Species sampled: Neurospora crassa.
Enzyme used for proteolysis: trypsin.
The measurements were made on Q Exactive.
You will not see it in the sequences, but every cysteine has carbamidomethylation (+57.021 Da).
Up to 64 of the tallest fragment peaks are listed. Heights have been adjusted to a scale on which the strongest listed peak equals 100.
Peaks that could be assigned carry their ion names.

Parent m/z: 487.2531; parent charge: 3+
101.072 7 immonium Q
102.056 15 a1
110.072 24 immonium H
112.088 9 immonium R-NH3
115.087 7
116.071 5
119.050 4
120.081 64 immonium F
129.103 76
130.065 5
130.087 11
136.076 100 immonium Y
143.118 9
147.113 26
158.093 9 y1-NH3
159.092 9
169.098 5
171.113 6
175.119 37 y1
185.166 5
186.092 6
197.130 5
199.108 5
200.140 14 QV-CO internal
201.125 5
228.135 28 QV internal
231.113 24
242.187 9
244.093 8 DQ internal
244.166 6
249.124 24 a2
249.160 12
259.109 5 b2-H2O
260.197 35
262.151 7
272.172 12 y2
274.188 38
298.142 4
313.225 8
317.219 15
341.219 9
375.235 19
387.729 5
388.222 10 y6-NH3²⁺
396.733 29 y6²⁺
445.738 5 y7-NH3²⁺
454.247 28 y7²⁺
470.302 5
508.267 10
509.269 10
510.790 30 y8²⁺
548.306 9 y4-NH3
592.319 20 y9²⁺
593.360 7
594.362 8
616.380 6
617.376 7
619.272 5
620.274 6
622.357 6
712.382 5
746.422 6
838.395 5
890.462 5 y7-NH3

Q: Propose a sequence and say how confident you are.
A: EFYLDQVHRPR
Confidence in the match: near certain, 99%